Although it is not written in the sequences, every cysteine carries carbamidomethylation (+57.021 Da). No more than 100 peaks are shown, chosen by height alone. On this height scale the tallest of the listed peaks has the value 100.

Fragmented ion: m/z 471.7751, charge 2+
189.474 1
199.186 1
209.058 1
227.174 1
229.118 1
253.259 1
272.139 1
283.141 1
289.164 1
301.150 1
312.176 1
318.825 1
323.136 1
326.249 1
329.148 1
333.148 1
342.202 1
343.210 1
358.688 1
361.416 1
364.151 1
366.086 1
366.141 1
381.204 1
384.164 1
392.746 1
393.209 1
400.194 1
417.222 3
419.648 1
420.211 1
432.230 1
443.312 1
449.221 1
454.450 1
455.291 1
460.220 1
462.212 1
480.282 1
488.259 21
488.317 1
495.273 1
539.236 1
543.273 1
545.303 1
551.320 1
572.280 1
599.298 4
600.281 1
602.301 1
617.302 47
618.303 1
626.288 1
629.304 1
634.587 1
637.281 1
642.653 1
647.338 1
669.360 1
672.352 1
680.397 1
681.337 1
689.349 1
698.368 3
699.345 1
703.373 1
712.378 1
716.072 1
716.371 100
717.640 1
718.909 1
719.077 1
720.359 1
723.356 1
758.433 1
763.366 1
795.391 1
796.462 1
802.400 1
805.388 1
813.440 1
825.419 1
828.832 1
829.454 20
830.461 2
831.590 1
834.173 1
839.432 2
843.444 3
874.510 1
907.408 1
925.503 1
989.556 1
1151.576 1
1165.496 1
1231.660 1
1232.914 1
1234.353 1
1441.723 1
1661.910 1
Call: LLVEAQNR, 99%
Elemental formula: C40H71N13O13; Order taken from the database: N7-R8
Annotation: 227.174 = b2, 229.118 = internal VE, 272.139 = y2-17, 289.164 = y2, 329.148 = internal EAQ, 342.202 = internal LVE, 358.688 = y6^2, 400.194 = y3-17, 417.222 = y3, 455.291 = b4, 488.259 = y4, 600.281 = y5-17, 617.302 = y5, 618.303 = y5 M+1, 699.345 = y6-17, 716.371 = y6, 829.454 = y7, 830.461 = y7 M+1

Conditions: The sample derives from Phytophthora nicotianae. Recorded for this sample: material: zoospore flagella membrane fraction; time: zoospore stage; medium: V8 liquid medium, then 2% water agar for 7 days, zoospores released in water; extract: membrane-enriched (Mem-PER), SDS-PAGE gel band in-gel tryptic digest. Protease used: trypsin. Tandem mass spectra were obtained on timsTOF Pro.